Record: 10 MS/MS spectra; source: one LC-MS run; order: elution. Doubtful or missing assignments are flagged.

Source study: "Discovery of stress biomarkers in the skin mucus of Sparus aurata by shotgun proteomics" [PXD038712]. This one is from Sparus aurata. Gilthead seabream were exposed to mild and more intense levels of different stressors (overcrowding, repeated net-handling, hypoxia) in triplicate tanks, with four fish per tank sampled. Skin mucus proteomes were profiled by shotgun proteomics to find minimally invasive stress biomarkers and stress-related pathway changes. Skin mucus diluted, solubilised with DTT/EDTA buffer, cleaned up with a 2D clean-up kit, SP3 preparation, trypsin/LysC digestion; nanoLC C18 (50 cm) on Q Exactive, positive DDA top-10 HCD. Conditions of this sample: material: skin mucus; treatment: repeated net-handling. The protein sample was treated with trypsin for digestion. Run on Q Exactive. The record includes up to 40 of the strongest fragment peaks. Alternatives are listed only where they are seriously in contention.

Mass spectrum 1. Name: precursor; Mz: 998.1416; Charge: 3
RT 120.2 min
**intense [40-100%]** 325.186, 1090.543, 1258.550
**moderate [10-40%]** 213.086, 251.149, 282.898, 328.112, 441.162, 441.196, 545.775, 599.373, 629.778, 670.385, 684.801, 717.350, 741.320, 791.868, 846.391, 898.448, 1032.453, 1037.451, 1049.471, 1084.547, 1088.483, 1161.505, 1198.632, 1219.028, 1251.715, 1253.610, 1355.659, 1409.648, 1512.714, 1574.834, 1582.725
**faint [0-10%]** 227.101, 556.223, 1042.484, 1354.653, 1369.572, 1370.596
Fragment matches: 325.186: int. PVQ; 629.778: y11^2; 684.801: y12-H2O^2; 717.350: y6; 791.868: y14^2; 846.391: y7; 1032.453: y9; 1049.471: b9; 1161.505: y10; 1258.550: y11; 1369.572: y12-NH3; 1409.648: b12; 1582.725: y14
First choice: LLSQEEGEYFNVPVQPEGEEGNEELR picked at isotope +1 - highly likely, 90%
Calculated monoisotopic mass: 2990.3781 Da; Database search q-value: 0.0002; Protein match: Protein kinase C (PRKCB, A0A671V5V7)

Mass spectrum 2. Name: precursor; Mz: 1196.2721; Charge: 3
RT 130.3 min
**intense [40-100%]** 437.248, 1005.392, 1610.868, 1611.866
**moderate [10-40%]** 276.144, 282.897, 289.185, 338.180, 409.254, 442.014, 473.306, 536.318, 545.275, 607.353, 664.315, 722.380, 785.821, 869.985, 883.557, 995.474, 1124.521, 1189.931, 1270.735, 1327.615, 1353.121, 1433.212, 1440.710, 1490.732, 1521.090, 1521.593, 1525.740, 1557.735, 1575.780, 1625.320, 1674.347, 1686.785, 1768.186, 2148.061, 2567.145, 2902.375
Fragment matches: 289.185: y3; 338.180: b3; 409.254: a4; 437.248: b4; 473.306: y5; 536.318: b5; 607.353: b6; 664.315: b13^2; 722.380: b7; 869.985: y17^2; 883.557: y9; 995.474: b10; 1189.931: p-H2O^3; 1270.735: y13; 1327.615: b13; 1440.710: b14; 1525.740: y29^2; 1610.868: y16; 1611.866: y16 13C; 1674.347: y32^2
First choice: HTVVVADTGDFNAIDEYKPQDATTNPSLILAAAK picked at isotope +1 - more likely than not, 80%

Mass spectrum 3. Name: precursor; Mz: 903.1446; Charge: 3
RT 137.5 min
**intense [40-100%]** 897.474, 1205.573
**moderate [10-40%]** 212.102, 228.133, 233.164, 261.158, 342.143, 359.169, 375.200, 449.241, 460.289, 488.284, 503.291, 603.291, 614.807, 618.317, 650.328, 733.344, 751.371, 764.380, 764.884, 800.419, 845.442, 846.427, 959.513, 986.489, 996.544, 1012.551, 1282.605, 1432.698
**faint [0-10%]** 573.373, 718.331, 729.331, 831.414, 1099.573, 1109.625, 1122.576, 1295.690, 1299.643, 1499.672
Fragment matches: 449.241: y8^2; 614.807: b12^2; 650.328: b13^2; 764.380: b15^2; 800.419: y7; 897.474: y8; 986.489: b10; 996.544: y9; 1099.573: b11; 1109.625: y10; 1282.605: b13-NH3; 1295.690: y12; 1299.643: b13
First choice: KEGNANGTTLLEALDAIVPPSRPTDK - highly likely, 90%
Calculated monoisotopic mass: 2706.4188 Da; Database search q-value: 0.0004

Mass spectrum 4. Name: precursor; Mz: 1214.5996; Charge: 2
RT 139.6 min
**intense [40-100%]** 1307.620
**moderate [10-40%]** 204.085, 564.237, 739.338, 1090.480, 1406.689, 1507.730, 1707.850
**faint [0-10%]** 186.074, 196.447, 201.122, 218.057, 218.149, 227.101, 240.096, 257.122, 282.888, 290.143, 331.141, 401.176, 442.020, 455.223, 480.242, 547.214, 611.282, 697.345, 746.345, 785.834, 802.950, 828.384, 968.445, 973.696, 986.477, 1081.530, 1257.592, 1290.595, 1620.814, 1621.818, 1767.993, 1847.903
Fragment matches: 201.122: y2-NH3; 218.149: y2; 227.101: int. PE; 257.122: int. QQ; 401.176: b4; 480.242: y4; 547.214: b5-NH3; 564.237: b5; 611.282: y5; 697.345: int. PELTQQ; 739.338: y6; 968.445: y8; 1081.530: y9; 1290.595: y11-NH3; 1307.620: y11; 1406.689: y12; 1507.730: y13; 1620.814: y14; 1621.818: y14 13C; 1707.850: y15
First choice: GSQQYRSLTVPELTQQMFDAK picked at isotope +1 - almost certain, 99%
Calculated monoisotopic mass: 2426.1900 Da; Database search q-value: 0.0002; Protein match: Tubulin beta chain (A0A671YHJ9)

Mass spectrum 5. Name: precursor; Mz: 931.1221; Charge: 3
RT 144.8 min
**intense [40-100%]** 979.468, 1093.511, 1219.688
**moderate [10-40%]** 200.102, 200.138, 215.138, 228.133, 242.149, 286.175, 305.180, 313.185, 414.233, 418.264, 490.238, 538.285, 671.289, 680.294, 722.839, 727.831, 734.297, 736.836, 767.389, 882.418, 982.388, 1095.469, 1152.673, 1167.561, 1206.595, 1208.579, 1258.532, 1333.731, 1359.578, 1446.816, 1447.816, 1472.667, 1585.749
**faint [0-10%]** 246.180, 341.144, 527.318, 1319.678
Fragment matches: 200.138: int. LN-CO; 215.138: int. LT; 228.133: int. LN; 246.180: y2; 341.144: int. PDQ; 490.238: y8^2; 538.285: y4; 671.289: b11-H2O^2; 680.294: b11^2; 727.831: b12-H2O^2; 734.297: int. PDQTYE; 736.836: b12^2; 767.389: y6; 882.418: y7; 979.468: y8; 982.388: b8; 1093.511: y9; 1095.469: b9; 1206.595: y10; 1258.532: b10; 1319.678: y11; 1359.578: b11; 1472.667: b12; 1585.749: b13
First choice: C[+39.9949]KDDELTHIYTLILNPDQTYEVK - more likely than not, 65%

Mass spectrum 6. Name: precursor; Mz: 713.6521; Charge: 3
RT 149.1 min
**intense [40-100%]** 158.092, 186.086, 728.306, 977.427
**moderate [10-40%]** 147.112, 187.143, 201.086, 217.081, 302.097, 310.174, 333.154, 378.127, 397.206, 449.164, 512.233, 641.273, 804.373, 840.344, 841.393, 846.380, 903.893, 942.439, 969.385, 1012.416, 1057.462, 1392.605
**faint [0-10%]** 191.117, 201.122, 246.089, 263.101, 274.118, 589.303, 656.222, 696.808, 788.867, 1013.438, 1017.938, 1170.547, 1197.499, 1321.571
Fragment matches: 147.112: y1; 158.092: a2; 186.086: b2; 201.122: int. LS; 217.081: int. DT; 263.101: int. FD; 302.097: int. DDA; 310.174: y2; 333.154: b3; 378.127: int. FDD; 397.206: y3; 449.164: int. AFDD; 512.233: y4; 641.273: y5; 696.808: y12^2; 728.306: y6; 788.867: y14^2; 841.393: y7; 846.380: y15^2; 903.893: y16^2; 942.439: y8; 969.385: b9; 977.427: y17^2; 1057.462: y9; 1170.547: y10; 1197.499: b11; 1321.571: y11; 1392.605: y12
First choice: NAFDDAIAELDTLSEDSYK plus a sodium ion in place of a proton (+21.982 Da), site not determined - highly likely, 90%
Protein match: Tyrosine 3-monooxygenase/tryptophan 5-monooxygenase activation protein, beta polypeptide like (LOC115567184, A0A671V5M6)

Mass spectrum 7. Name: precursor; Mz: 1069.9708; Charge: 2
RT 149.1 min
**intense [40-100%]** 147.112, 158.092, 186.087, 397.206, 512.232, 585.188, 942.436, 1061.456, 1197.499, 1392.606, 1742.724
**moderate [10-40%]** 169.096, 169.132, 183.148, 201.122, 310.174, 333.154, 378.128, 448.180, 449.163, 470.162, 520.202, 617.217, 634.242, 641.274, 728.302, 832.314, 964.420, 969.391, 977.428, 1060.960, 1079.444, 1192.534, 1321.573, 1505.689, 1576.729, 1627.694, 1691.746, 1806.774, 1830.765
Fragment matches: 147.112: y1; 158.092: a2; 186.087: b2; 201.122: int. LS; 310.174: y2; 333.154: b3; 378.128: int. FDD; 397.206: y3; 448.180: b4; 449.163: int. AFDD; 512.232: y4; 617.217: b6-NH3; 634.242: b6; 641.274: y5; 728.302: y6; 942.436: y8; 969.391: b9; 977.428: y17^2; 1060.960: p-H2O^2; 1061.456: p-NH3^2; 1197.499: b11; 1321.573: y11; 1392.606: y12; 1505.689: y13; 1576.729: y14; 1627.694: b15; 1691.746: y15; 1742.724: b16; 1806.774: y16
First choice: NAFDDAIAELDTLSEDSYK + a sodium ion in place of a proton (+21.982 Da) (site open) - highly likely, 90%
Protein match: Tyrosine 3-monooxygenase/tryptophan 5-monooxygenase activation protein, beta polypeptide like (LOC115567184, A0A671V5M6)

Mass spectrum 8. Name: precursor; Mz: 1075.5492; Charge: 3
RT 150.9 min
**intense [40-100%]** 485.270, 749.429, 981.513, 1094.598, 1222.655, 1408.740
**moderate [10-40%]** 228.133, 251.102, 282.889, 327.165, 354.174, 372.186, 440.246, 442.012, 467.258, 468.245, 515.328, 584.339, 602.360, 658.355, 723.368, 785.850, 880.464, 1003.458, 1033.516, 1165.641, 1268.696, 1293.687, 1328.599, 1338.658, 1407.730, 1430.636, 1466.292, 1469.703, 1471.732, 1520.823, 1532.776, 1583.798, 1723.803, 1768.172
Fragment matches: 228.133: int. NI; 354.174: b4-H2O; 372.186: b4; 467.258: b5-H2O; 468.245: b5-NH3; 485.270: b5; 515.328: y4; 584.339: b6; 602.360: y5; 749.429: y6; 880.464: y7; 981.513: y8; 1094.598: y9; 1165.641: y10; 1222.655: y11; 1293.687: y12; 1407.730: y13; 1408.740: y13 13C; 1520.823: y14
First choice: SLGNIVTGTDEQTQC[+57.0215]VLNAGALTMFSNLLR picked at isotope +1 - highly likely, 85%
Calculated monoisotopic mass: 3222.6013 Da; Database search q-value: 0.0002; Protein match: Importin subunit alpha (KPNA2, A0A671TQX5)

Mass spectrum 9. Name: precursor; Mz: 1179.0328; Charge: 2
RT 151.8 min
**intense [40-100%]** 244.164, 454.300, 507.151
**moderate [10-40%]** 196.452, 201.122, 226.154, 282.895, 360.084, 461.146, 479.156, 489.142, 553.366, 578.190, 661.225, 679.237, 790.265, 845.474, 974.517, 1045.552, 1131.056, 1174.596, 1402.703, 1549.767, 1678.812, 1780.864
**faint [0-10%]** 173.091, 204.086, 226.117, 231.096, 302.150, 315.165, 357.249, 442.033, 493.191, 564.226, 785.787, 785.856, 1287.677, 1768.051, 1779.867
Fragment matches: 173.091: int. AT; 226.154: y2-H2O; 231.096: int. TE; 244.164: y2; 357.249: y3; 360.084: b3; 454.300: y4; 479.156: a4; 489.142: b4-H2O; 493.191: int. TEFD; 507.151: b4; 553.366: y5; 578.190: b5; 661.225: b6-H2O; 679.237: b6; 790.265: b7-H2O; 845.474: y7; 974.517: y8; 1045.552: y9; 1174.596: y10; 1287.677: y11; 1402.703: y12; 1549.767: y13; 1678.812: y14; 1779.867: y15; 1780.864: y15 13C
First choice: C[+39.9949]DTFATEFDLEAEEYVPLPK - more likely than not, 70%

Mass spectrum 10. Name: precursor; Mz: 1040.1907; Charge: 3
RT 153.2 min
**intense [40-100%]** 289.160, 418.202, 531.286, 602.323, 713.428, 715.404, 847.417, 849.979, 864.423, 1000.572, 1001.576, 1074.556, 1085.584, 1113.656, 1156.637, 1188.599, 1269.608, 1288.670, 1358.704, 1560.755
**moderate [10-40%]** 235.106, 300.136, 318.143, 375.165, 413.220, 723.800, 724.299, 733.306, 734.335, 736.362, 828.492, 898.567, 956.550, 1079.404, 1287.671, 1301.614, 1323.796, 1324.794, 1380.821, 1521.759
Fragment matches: 235.106: b2; 734.335: b7; 736.362: y6; 864.423: y7; 1074.556: y9; 1188.599: y10; 1358.704: b13
First choice: SFADALEVIPMALAENSGLNPIQTMTEVR picked at isotope +1 - about even, 55% or SFADALEVIPMALAEN[+0.9840]SGLNPIQTMTEVR - less likely, 30%
Either deamidation, or the instrument picked a heavier isotope.
Protein match: T-complex protein 1 subunit epsilon (CCT5, A0A671XH78)